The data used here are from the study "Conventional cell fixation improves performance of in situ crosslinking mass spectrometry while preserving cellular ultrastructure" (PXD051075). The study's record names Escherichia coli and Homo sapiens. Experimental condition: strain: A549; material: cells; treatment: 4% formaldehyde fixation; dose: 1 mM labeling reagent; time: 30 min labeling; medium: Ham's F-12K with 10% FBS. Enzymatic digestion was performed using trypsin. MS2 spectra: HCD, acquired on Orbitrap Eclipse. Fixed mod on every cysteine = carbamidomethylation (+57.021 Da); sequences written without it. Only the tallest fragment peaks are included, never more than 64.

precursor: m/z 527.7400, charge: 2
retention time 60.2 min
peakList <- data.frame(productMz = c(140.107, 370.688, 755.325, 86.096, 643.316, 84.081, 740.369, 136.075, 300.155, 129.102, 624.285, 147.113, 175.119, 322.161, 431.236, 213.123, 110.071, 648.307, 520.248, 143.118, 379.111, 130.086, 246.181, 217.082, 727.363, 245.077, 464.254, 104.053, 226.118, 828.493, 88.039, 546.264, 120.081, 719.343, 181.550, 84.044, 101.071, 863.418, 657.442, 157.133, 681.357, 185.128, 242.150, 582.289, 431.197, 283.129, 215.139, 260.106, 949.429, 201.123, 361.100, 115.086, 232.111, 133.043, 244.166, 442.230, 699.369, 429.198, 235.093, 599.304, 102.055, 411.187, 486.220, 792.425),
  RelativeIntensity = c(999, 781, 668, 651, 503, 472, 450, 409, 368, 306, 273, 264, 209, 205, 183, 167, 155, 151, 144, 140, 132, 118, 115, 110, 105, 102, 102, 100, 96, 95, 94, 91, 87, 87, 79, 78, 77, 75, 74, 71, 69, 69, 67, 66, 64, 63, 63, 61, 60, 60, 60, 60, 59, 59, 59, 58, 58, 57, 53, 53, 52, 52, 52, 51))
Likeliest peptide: DK(+56.03)MCSMVK
Probability correct: 0.90
Modifications: propionylation on K2 | Molecular formula: C42H75N11O14S3 | Explained intensity: 30% | Cleavages seen: 5 of 7 | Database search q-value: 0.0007 | Protein: Small ribosomal subunit protein eS1 (RPS3A, P61247) | Organism: Homo sapiens
Peak assignments: y1+ = 147.113 | y2+ = 246.181 | y4+ = 464.254 | y5+ = 624.285 | y6+ = 755.325 | b2+ = 300.155 | b3+ = 431.197 | y1-H2O+ = 129.102 | y1-NH3+ = 130.086 | b2-NH3+ = 283.129 | a1+ = 88.039 | internal MCS-H2O = 361.100 | internal MCS = 379.111 | Imm-K-NH3 = 84.081 | Imm-M = 104.053 | Imm-C(cam) = 133.043